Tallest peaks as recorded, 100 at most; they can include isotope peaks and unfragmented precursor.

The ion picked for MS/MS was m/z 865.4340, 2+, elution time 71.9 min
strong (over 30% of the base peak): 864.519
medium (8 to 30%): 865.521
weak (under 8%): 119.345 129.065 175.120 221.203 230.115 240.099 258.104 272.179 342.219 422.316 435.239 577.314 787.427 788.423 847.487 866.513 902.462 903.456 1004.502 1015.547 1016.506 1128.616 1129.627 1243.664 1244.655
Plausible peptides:
1. EQTQDLIDEIQLER 0.99
PTMs: none; Monoisotopic mass: 1728.8530 Da; Precursor error: +0.3 ppm; Cleavages seen: 7 of 13; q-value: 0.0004; Protein: Phosphosugar-binding transcriptional regulator, putative (SPD_1487, A0A0H2ZPE9); Organism: Streptococcus pneumoniae; Measured neutral mass: 1728.853 Da; Order not shown by the fragments: E1-Q2, T3-Q4, E9-E13
Annotated peaks: 175.120 is y1, 902.462 is y7, 1015.547 is y8, 787.427 is y6, 1128.616 is y9, 240.099 is b2-H2O, 1243.664 is y10, 230.115 is a2, 788.423 is y6 iso1, 1129.627 is y9 iso1, 258.104 is b2

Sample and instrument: The study covers Streptococcus pneumoniae TIGR4 and Streptococcus pneumoniae D39. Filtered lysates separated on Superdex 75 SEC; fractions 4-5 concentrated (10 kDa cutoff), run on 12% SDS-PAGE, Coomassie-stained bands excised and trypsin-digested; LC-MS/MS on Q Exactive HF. The proteins were cleaved with trypsin. Instrument used: Q Exactive HF. Fragmentation used: HCD.